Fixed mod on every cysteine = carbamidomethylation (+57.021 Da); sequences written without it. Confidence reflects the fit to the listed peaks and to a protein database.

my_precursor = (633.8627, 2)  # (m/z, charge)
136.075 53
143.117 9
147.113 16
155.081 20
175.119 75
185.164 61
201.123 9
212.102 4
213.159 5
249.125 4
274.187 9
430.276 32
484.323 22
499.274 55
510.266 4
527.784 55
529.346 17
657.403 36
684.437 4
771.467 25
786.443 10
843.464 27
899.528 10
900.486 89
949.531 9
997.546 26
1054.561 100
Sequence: LVGPGGEQVGVVR
Confidence in the match: 99%
Other candidates: none close
Modified residues: none
Precursor error: +1.3 ppm
Cleavages seen: 10 of 12
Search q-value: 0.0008
Order taken from the database: L1-V2, G10-V11
Matched peaks:
internal GP	155.081
y1	175.119
a2	185.164
internal GPG	212.102
b2	213.159
y2	274.187
y4	430.276
y10++	499.274
y11++	527.784
y5	529.346
y6	657.403
y7	786.443
y8	843.464
y9	900.486
y10	997.546
y11	1054.561

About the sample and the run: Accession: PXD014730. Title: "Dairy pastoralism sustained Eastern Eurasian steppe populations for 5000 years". Experimental condition: organism: Homo sapiens (ancient); material: dental calculus; extract: demineralized, SP3 protein extraction. The digesting enzyme was trypsin. Analysis was carried out on Q Exactive.